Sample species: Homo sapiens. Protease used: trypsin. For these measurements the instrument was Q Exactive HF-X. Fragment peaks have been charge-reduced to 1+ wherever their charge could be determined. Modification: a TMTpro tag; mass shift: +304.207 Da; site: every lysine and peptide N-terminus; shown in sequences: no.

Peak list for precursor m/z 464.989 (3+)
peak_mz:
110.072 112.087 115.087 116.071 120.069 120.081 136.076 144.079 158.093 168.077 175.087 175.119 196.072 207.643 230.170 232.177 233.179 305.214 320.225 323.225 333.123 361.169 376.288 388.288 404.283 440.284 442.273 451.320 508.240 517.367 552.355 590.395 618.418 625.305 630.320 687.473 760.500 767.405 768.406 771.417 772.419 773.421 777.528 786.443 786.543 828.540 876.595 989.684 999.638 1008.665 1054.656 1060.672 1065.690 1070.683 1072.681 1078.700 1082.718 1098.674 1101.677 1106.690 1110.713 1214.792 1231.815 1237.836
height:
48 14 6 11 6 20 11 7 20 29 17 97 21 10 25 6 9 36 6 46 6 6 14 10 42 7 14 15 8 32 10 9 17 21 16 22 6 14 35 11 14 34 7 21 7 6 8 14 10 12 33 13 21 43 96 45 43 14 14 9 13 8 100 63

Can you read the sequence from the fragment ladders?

The neutral mass calculated from the precursor m/z 464.989 and charge 3+ is 1391.945 Da.

y-ion series, C-terminus onward, starting at 19.018 (water plus a proton):
y1 175.119: +156.101 = R
y ion 777.528: +602.409 = a stretch that the mass alone does not identify
y ion 876.595: +99.067 = V
y ion 989.684: +113.089 = L/I
From the last y ion to the intact peptide (MH+): 403.27 = V with the terminal +304.21

b series read N-terminus first; origin at a proton (1.007):
b1 404.283: +403.276 = V with the terminal +304.21
b2 517.367: +113.084 = L/I
b4 687.473: +170.106 = maybe A + V, or G + L/I; order not shown
b5 786.543: +99.070 = V
Taking water and the last b ion from MH+ leaves 588.40 = maybe K(+304.21) + R; order not shown

Given the precursor mass, the b ion at 687.473 and the y ion at 777.528 break bonds that are 71.04 apart: A
Given the precursor mass, the b ion at 786.543 and the y ion at 175.119 break bonds that are 432.30 apart: K(+304.21)

The matched sequence, VLVAVKR, has a theoretical mass of 1391.947 Da. Telling L from I takes more than these masses.

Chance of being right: 99%
Ion assignments:
* 112.09 = imm R-NH3
* 158.09 = y1-NH3
* 175.12 = y1
* 305.21 = intact tag
* 376.29 = a1
* 404.28 = b1
* 517.37 = b2
* 590.40 = y2-NH3
* 687.47 = b4
* 760.50 = y4-NH3
* 777.53 = y4
* 786.54 = b5
* 876.60 = y5
* 989.68 = y6